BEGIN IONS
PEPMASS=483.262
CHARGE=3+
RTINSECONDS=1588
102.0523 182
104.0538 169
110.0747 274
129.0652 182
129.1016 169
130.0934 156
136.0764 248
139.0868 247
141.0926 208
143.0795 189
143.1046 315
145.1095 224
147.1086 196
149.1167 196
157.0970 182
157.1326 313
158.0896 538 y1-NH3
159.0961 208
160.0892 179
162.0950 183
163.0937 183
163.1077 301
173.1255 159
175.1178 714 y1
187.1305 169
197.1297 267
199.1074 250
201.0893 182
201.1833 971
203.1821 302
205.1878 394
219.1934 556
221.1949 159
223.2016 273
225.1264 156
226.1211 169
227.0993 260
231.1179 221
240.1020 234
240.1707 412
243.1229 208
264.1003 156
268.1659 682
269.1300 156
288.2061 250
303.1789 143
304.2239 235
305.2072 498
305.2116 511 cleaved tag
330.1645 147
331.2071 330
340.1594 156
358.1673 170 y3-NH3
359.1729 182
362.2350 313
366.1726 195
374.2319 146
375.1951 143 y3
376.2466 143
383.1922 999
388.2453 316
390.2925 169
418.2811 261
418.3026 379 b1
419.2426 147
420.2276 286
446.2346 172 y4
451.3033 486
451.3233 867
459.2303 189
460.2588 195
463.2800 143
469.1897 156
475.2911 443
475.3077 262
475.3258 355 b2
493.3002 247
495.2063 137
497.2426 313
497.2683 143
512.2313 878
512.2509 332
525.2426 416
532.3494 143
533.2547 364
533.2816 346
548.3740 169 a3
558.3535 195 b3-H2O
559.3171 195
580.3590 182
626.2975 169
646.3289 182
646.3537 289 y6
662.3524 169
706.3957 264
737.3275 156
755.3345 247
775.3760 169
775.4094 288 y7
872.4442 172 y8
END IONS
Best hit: (itraq8)-LGTPELSAAER (prob. 90%)
Modified residues: an iTRAQ 8-plex tag on the N-terminus
Molecular formula: C55[13C]7H106N17[15N]O21

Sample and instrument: The sample was sourced from Felis catus. The sample: time: 7 days post-infection. The enzyme used for digestion was trypsin. Mass spectrometer used: TripleTOF 5600.